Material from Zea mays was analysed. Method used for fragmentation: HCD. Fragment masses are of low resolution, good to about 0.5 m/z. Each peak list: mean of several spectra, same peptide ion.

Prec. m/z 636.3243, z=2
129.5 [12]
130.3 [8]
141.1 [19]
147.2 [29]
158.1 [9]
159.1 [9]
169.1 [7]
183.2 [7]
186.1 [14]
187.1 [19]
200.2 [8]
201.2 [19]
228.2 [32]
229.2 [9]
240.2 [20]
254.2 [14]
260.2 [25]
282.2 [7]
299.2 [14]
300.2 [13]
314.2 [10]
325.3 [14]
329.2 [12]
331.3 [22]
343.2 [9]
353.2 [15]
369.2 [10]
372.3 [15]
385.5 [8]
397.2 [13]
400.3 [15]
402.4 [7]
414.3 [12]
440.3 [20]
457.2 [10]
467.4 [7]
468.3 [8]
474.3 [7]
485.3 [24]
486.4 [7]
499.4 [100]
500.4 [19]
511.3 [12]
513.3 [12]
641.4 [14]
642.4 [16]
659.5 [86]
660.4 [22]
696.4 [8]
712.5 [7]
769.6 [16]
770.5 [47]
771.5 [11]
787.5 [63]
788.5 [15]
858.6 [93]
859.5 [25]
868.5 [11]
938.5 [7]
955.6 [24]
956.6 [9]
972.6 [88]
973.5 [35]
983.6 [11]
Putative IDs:
1. ADINAQC[Carbamidomethyl]PAALK - firm, 99%
Matched intensity: 64%; Residues the ladder does not order: A1-D2
Peaks accounted for: 147.2 is y1 | 169.1 is b2-H2O | 187.1 is b2 | 260.2 is y2 | 282.2 is b3-H2O | 314.2 is y3-NH3 | 331.3 is y3 | 397.2 is b4-NH3 | 402.4 is y4 | 414.3 is b4 | 457.2 is a5 | 467.4 is b5-H2O | 468.3 is b5-NH3 | 485.3 is b5 | 486.4 is b5 isotope | 499.4 is y5 | 500.4 is y5 isotope | 642.4 is y6-NH3 | 659.5 is y6 | 660.4 is y6 isotope | 770.5 is y7-NH3 | 771.5 is y7-NH3 isotope | 787.5 is y7 | 788.5 is y7 isotope | 858.6 is y8 | 859.5 is y8 isotope | 972.6 is y9 | 973.5 is y9 isotope